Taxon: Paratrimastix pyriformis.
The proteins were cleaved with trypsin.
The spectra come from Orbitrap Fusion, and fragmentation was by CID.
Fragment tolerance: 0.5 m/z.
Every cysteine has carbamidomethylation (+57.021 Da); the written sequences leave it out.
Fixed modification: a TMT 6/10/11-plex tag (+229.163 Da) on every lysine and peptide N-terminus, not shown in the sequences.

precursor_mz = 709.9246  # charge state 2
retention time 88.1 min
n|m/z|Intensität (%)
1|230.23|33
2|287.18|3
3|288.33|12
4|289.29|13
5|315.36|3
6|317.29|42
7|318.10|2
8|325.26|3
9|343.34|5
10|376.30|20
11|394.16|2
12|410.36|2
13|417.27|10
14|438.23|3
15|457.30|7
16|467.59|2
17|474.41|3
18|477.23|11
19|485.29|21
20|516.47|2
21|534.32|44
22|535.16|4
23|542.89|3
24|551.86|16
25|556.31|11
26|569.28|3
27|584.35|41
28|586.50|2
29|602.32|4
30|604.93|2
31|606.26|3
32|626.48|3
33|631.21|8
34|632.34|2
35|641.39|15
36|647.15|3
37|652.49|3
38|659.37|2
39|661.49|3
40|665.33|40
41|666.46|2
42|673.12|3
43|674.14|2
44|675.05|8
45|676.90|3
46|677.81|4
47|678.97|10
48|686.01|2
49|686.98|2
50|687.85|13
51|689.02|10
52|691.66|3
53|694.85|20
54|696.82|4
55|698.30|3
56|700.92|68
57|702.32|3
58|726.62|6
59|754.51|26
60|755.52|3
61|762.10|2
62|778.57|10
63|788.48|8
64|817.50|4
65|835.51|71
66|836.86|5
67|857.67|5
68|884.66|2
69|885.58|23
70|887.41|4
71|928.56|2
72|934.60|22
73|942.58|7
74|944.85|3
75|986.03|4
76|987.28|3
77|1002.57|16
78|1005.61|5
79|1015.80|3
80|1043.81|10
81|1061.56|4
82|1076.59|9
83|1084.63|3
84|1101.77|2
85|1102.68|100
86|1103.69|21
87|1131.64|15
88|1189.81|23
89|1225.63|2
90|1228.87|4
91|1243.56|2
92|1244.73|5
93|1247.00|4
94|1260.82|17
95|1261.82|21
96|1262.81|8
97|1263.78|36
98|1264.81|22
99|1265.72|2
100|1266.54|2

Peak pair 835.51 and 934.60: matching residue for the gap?
Observed difference: 99.09. Matching residue: valine (V). Residue mass: 99.07.

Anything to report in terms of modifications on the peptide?
No modification to report.

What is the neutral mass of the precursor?
The expression (m/z − 1.00728) × 2 evaluates to 1417.835 Da.

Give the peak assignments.
376.30 -> y(1) +K; 477.23 -> y(2) +T; 534.32 -> y(3) +G; 665.33 -> y(4) +M; 778.57 -> y(5) +L; 835.51 -> y(6) +G; 934.60 -> y(7) +V; 1005.61 -> y(8) +A; 1102.68 -> y(9) +P; 551.86 -> y(9)++; 317.29 -> b(1) +S; 485.29 -> b(3) +PA; 584.35 -> b(4) +V; 641.39 -> b(5) +G; 754.51 -> b(6) +L; 885.58 -> b(7) +M; 942.58 -> b(8) +G; 817.50 -> y(6)-H2O; 1084.63 -> y(9)-H2O; 289.29 -> a(1); 457.30 -> a(3); 556.31 -> a(4); 700.92 -> prec-H2O++; 535.16 -> y(3) isotope; 666.46 -> y(4) isotope; 755.52 -> b(6) isotope; 1103.69 -> y(9) isotope

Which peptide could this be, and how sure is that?
SPAVGLMGTK
Estimated confidence: 99%

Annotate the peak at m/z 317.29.
The m/z 317.29 peak is b(1), meaning the first residue (S), charge 1+.

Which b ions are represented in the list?
b1, b3, b4, b5, b6, b7 and b8.